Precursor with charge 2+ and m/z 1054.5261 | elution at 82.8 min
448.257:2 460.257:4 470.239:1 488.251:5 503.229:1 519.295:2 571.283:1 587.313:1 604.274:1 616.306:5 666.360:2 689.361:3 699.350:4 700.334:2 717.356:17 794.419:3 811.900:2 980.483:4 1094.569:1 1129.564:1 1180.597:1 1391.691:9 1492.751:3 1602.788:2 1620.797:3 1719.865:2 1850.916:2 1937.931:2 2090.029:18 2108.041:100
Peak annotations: y4 at 448.257 | y5 +A at 519.295 | y6 +F at 666.360 | y7 +Q at 794.419 | y9 +GE at 980.483 | y11 +SL at 1180.597 | y13 +PN at 1391.691 | y14 +T at 1492.751 | y15 +Q at 1620.797 | y16 +V at 1719.865 | y17 +M at 1850.916 | y18 +S at 1937.931 | b5 at 488.251 | b6 +Q at 616.306 | b7 +T at 717.356 | y15-H2O at 1602.788 | b5-H2O at 470.239 | b7-H2O at 699.350 | b7-NH3 at 700.334 | a5 at 460.257 | a7 at 689.361 | parent at 2108.041
Peptide candidates:
1. GISMVQTPNSLGEQFAGMIK [secure, 99%]
Precursor error: -3.1 ppm
Share of listed intensity explained: 87%
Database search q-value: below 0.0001
Protein: Inter-alpha-trypsin inhibitor heavy chain 2 (itih2, A0A8D0D569)
Position in protein: 213-232
Stretches of unproven order: G1-I2, P8-N9, S10-L11, G12-E13, G17-K20

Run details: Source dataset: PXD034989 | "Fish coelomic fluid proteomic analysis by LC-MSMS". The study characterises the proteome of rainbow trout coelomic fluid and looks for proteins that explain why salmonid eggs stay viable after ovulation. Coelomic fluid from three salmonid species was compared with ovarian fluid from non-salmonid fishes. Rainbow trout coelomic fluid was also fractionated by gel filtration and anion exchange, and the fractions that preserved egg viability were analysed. Proteins were proteolysed with trypsin. The measurements were made on timsTOF Pro.